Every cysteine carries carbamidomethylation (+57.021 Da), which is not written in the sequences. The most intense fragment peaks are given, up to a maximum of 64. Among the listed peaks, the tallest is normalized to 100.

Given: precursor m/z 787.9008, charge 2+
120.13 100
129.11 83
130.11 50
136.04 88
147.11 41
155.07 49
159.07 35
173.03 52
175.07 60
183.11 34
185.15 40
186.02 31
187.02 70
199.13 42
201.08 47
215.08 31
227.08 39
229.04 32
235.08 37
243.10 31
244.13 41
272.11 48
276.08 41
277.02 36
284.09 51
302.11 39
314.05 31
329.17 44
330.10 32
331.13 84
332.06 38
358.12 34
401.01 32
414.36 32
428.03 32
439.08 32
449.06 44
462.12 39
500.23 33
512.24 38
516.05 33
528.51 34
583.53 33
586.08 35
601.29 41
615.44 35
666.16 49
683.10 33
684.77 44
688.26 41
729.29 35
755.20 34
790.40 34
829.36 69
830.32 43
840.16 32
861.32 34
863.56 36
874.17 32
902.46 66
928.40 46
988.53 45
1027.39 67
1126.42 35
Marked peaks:
147.11  y1 +K
331.13  y3 +PS
462.12  y4 +M
666.16  y6 +GF
829.36  y7 +Y
928.40  y8 +V
1027.39  y9 +V
1126.42  y10 +V
173.03  b2 +AT
302.11  b3 +E
449.06  b4 +F
155.07  b2-H2O
284.09  b3-H2O
120.13  F immonium
136.04  Y immonium
830.32  y7+i
Putative peptide: ATEFVVVYGFMPSK
Probability: 99%
Chemical formula: C75H111N15O20S; Monoisotopic mass: 1573.7851 Da; Explained intensity: 32%; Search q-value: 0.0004; From protein: Eukaryotic translation initiation factor 2A (eIF2A, Q9VNX8); Position in protein: 301-314; Organism: Drosophila melanogaster; Observed mass: 1573.787 Da

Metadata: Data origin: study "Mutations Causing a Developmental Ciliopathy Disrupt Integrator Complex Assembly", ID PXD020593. Species listed for the study: Drosophila melanogaster and Homo sapiens. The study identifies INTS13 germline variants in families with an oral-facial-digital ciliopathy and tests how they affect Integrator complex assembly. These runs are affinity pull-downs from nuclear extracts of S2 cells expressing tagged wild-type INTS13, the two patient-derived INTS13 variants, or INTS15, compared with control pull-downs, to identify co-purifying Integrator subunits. The proteins had been digested by trypsin. Tandem mass spectra were obtained on Orbitrap Fusion. Low-resolution MS/MS; allow 0.5 m/z on fragment masses.